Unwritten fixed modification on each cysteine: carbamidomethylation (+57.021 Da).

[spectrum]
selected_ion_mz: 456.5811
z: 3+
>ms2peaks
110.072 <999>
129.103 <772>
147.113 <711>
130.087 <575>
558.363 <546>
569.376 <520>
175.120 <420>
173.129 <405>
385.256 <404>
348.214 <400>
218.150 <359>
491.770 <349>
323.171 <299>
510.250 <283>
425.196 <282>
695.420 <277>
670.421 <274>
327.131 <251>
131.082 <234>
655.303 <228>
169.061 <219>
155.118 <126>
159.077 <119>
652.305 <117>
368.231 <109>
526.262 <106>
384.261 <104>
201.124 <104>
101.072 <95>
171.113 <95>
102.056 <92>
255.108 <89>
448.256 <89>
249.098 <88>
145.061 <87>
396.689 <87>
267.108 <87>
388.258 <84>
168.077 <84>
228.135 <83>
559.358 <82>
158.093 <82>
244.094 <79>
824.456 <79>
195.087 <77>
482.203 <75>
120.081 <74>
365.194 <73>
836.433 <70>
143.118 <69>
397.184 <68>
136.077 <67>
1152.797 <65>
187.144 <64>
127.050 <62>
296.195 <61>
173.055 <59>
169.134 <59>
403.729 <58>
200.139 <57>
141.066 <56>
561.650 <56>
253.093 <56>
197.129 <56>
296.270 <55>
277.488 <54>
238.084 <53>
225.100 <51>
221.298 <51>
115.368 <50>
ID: QGSISAEHGLGLAK [confident, 99%]
Modifications: none; Formula: C58H98N18O20; Precursor mass error: +0.7 ppm; Matched intensity: 66%; Bonds covered: 8 of 13; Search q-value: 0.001; Source protein: D-lactate dehydrogenase (cytochrome) (NCU06441, Q7RYX6); Taxon: Neurospora crassa; Order taken from the database: Q1-I4, G9-L10, G11-L12
What each peak is: 101.072 = a1 | 102.056 = Imm-E | 110.072 = Imm-H | 127.050 = GS-H2O internal | 129.103 = y1-H2O | 130.087 = y1-NH3 | 131.082 = SA-CO internal | 141.066 = SA-H2O internal | 143.118 = GL-CO internal | 145.061 = GS internal | 147.113 = y1 | 158.093 = a2 | 159.077 = SA internal | 168.077 = b2-H2O | 169.061 = b2-NH3 | 171.113 = GL internal | 195.087 = HG internal | 200.139 = y2-H2O | 201.124 = y2-NH3 | 218.150 = y2 | 228.135 = GLG internal | 249.098 = EH-H2O internal | 255.108 = b3-H2O | 267.108 = EH internal | 348.214 = y7++ | 365.194 = HGLG internal | 388.258 = y4 | 396.689 = b8-H2O++ | 403.729 = y8-H2O++ | 425.196 = b9-H2O++ | 448.256 = y9++ | 491.770 = y10++ | 510.250 = b11-H2O++ | 526.262 = b6-H2O | 558.363 = y6 | 655.303 = b7-H2O | 695.420 = y7 | 824.456 = y8

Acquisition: The biological source of the sample is Neurospora crassa. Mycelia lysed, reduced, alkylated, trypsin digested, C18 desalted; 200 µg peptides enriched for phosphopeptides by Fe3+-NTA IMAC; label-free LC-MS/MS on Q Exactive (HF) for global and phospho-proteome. Sample conditions: strain: FGSC 2489; genotype: wild type; medium: Vogel's salts, pre-grown on 2% sucrose; treatment: D-xylose; dose: 2 mM; time: 2 minute. Protease for the digest: trypsin.